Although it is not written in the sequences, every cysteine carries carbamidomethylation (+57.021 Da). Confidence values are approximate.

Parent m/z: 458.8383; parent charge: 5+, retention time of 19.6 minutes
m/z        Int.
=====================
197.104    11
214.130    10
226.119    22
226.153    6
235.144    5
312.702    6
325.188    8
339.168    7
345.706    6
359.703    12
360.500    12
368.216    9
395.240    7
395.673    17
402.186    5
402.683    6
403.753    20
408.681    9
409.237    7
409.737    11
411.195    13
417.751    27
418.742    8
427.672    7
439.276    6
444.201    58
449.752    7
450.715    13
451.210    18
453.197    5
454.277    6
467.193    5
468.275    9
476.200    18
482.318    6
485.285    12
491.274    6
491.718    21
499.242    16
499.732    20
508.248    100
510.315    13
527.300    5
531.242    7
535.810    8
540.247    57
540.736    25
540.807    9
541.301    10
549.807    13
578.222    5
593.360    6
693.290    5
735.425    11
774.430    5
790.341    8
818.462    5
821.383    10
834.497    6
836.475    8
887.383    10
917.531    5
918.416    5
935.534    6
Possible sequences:
#1 GRPKAPQVYTIPPPKEQM[Oxidation]AK, carrying a calcium ion in place of two protons (+37.947 Da) at an undetermined site	0.35
Peak labels: [(491.718, "y8++"), (540.247, "y9++"), (360.500, "y9+++"), (214.130, "b2"), (439.276, "b4"), (510.315, "b5"), (735.425, "b7"), (368.216, "b7++"), (834.497, "b8"), (417.751, "b8++"), (549.807, "b10++"), (821.383, "y7-CH4SO"), (508.248, "y9-CH4SO++"), (531.242, "y9-H2O++"), (197.104, "b2-NH3"), (359.703, "b7-NH3++"), (409.237, "b8-NH3++"), (482.318, "a5"), (325.188, "internal-PQV")]

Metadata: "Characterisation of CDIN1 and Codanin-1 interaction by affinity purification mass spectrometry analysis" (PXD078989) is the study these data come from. The specimen is from Homo sapiens. The sample: strain: HUDEP-2. For digestion, trypsin was used. Data were collected with HCD fragmentation on Q Exactive.